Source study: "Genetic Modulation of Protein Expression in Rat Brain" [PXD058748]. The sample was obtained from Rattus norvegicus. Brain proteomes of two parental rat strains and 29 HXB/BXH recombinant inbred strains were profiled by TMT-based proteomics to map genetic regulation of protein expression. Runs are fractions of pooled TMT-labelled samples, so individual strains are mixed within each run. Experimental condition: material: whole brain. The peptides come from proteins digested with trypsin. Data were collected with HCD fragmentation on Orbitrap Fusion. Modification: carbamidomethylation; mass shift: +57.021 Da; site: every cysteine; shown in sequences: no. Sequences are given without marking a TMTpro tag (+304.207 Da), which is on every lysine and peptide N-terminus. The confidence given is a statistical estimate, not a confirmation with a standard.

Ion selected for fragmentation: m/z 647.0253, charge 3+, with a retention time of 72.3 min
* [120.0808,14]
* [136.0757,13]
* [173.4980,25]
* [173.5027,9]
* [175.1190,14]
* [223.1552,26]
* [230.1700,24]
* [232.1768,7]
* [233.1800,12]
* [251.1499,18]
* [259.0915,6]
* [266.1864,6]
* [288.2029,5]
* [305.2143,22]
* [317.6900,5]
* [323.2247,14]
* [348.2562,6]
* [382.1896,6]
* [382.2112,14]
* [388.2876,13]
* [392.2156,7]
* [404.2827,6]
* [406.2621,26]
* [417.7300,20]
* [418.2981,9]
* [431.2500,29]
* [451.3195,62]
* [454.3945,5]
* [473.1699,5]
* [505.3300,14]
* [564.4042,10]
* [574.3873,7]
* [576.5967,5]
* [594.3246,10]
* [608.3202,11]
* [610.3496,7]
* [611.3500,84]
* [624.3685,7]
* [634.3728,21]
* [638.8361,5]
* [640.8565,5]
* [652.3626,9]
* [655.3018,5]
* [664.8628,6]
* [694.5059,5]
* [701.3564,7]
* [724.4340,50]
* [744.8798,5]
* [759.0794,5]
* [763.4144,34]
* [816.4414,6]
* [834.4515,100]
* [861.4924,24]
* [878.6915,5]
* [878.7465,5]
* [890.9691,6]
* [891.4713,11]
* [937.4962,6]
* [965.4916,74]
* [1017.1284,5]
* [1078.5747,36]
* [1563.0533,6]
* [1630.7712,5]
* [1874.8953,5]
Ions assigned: 451.3195: y1+ +K, 611.3500: y2+ +C, 724.4340: y3+ +I, 861.4924: y4+ +H, 431.2500: y4++, 406.2621: b1+ +T, 505.3300: b2+ +V, 634.3728: b3+ +E, 763.4144: b4+ +E, 834.4515: b5+ +A, 965.4916: b6+ +M, 1078.5747: b7+ +L, 608.3202: b8++ +H, 664.8628: b9++ +I, 744.8798: b10++ +C, 594.3246: y2-NH3+, 816.4414: b5-H2O+, 937.4962: a6+, 223.1552: int. LH-CO, 251.1499: int. LH, 259.0915: int. EE, 382.1896: int. MLH, 305.2143: whole tag
Top candidate: TVEEAMLHICK
Confidence in the match: 99%
PTMs: only the fixed ones
Formula: C72[13C]14H145N17[15N]4O24S2
Monoisotopic mass: 1938.0564 Da
Error: -1.2 ppm
Matched intensity: 65%
Backbone bonds with an ion: 10 of 10
Measured neutral mass: 1938.054 Da